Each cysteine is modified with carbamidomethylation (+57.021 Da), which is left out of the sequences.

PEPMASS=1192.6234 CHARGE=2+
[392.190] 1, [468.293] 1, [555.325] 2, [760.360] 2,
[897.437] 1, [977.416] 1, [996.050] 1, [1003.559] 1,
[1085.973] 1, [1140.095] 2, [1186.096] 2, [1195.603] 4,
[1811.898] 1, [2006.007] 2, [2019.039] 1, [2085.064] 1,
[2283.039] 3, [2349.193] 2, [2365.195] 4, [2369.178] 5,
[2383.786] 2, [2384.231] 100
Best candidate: GPAAATAGYGCPLLSDLTLSPVPR (uncertain)
Peak assignments: 468.293 = y(4); 555.325 = y(5); 760.360 = b(9); 977.416 = b(11); 1811.898 = b(19)-H2O; 2384.231 = precursor

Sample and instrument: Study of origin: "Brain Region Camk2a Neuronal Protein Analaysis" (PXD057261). Taxon: Mus musculus. Sample details: extract: BONCAT-labelled protein enrichment (DBCO beads). Digestion: trypsin. What were the spectra measured on? timsTOF Pro.